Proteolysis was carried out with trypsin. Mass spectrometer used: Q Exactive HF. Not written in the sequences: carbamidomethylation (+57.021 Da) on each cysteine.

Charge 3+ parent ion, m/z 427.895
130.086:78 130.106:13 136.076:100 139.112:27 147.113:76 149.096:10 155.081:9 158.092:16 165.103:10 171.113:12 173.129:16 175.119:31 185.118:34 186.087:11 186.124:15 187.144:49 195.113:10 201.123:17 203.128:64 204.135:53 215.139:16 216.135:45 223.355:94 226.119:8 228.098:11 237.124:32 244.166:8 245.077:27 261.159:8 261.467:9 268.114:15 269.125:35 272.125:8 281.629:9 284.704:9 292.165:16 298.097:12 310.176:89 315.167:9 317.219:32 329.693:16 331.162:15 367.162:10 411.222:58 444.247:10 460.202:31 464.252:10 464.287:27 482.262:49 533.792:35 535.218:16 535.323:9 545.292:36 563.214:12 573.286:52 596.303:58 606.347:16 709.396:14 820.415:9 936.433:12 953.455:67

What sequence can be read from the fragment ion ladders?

Precursor: m/z 427.895; charge: 3+; neutral mass: 1280.663 Da.

y-ion series, C-terminus onward, starting at 19.018 (water plus a proton):
y1 147.113: +128.095 = K
y2 310.176: +163.063 = Y
y3 411.222: +101.046 = T
y4 482.262: +71.040 = A
y5 596.303: +114.041 = N
y6 709.396: +113.093 = L/I
y8 953.455: +244.059 = a gap that could be D + E
The whole peptide (MH+) lies 328.22 above the last y ion, matching an unassigned stretch

b series, reading in from the N-terminus, initial value a proton (1.007):
b2 201.123: +200.116 = a gap that could be L/I + S, or T + V
b4 444.247: +243.124 = a gap that could be D + K, or R + S
b5 573.286: +129.039 = E

Joining the ladders at b 201.123 and y 953.455: 128.10 = K
Joining the ladders at b 444.247 and y 953.455: 115.02 = D

These steps get as far as <200.116>KDELNATYK, leaving the gaps open. L = Leu or Ile.

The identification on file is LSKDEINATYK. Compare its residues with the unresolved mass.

200.116: LS, 200.116 by calculation
The whole peptide comes to 1280.661 Da, against 1280.663 measured.

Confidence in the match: confident, 99%
Fragment matches: 136.08 imm Y; 310.18 y(2); 130.09 y(1)-NH3; 147.11 y(1); 953.46 y(8); 411.22 y(3); 596.30 y(5); 573.29 b(5); 482.26 y(4); 216.14 int(SK); 545.29 a(5); 460.20 int(SKDE); 245.08 int(DE); 201.12 b(2); 158.09 int(NA-CO); 173.13 a(2); 292.17 y(2)-H2O; 331.16 int(SKD); 709.40 y(6); 936.43 y(8)-NH3; 186.09 int(NA); 464.25 y(4)-H2O; 444.25 b(4); 820.42 y(7)-H2O